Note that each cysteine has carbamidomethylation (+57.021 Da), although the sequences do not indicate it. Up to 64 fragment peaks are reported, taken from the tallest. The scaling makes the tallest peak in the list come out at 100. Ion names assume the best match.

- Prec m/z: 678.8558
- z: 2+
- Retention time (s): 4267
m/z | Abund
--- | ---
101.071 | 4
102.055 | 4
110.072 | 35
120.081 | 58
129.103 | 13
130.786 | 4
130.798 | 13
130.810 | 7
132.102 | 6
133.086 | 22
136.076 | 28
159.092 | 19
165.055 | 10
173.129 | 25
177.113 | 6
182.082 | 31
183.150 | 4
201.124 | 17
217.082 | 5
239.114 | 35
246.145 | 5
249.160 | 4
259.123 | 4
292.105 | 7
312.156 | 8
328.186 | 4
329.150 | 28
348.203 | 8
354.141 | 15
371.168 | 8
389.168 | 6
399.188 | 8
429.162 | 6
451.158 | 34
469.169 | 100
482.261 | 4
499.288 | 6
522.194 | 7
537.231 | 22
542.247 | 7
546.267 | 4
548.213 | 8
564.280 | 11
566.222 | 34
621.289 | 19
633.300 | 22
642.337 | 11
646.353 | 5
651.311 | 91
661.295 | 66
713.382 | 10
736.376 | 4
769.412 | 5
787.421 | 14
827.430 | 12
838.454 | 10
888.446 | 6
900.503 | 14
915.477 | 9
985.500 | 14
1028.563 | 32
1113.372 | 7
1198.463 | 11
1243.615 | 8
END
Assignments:
y1 +Y	182.082
y2 +F	329.150
y6	827.430
y10	1243.615
b2 +IS	201.124
b7	787.421
b8 +L	900.503
b9 +Q	1028.563
b3-18	312.156
b4-18	399.188
b7-18	769.412
a2	173.129
internal-KELQ	499.288
Q immonium	101.071
E immonium	102.055
F immonium	120.081
Y immonium	136.076
Sequences that fit:
1. ISESIKELQFY (near certain)
Mods: none
Molecular formula: C63H97N13O20
Calculated monoisotopic mass: 1355.6973 Da
Intensity explained: 28%
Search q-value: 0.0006

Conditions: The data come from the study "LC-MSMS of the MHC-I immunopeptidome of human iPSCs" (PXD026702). The sample under study is from Homo sapiens. The study profiles MHC class I-presented peptides of human induced pluripotent stem cells to find pluripotency-associated peptides that could serve as shared tumor-specific antigens. Three iPSC lines were analysed either untreated or after interferon gamma treatment to raise MHC-I levels, each in two technical injections. Sample conditions: strain: Fibro-iPSC; material: cells; treatment: interferon gamma; dose: 40 ng/mL; time: 72 hours; extract: MHC class I immunoprecipitation (W6/32). Protease digestion: not performed. Analysis was carried out on Q Exactive HF.